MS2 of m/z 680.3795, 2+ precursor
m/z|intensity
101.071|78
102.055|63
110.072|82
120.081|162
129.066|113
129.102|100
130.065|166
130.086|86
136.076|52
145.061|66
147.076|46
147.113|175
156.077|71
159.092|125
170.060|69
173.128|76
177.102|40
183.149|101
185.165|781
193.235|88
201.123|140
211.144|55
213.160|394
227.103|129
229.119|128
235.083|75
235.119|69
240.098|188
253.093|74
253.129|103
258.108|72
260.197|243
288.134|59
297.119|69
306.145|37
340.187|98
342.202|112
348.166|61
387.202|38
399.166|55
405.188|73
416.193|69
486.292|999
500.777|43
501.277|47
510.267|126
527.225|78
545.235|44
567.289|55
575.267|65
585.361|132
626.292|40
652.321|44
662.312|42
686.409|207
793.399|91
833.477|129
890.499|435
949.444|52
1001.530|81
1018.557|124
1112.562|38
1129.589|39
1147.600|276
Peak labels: {"Q immonium": 101.071, "E immonium": 102.055, "F immonium": 120.081, "y1-18": 129.102, "y1-17": 130.086, "y1": 147.113, "TV-28 internal": 173.128, "a2": 185.165, "TV internal": 201.123, "b2": 213.160, "PE internal": 227.103, "VE internal": 229.119, "EQ-18 internal": 240.098, "EQ internal": 258.108, "y2": 260.197, "GFT-18 internal": 288.134, "GFT internal": 306.145, "PEI internal": 340.187, "b3": 342.202, "y4": 486.292, "y9-18^2": 500.777, "y9-18^2 iso1": 501.277, "y5": 585.361, "y6": 686.409, "y7": 833.477, "y8": 890.499, "y9-17": 1001.530, "y9": 1018.557, "y10-18": 1129.589, "y10": 1147.600}
Assignment: LVEQGFTVPEIK
Assignment confidence: 99%
PTMs: none; Calculated monoisotopic mass: 1358.7446 Da; Precursor mass error: -0.1 ppm; Intensity explained: 70%; Bond coverage: 9 of 11; Residues whose order the peaks leave open: L1-V2, P9-E10

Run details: Derived from Homo sapiens. Sample conditions: extract: depleted plasma, basic reversed-phase peptide fraction; fraction: 1. For these spectra the fragmentation method was HCD.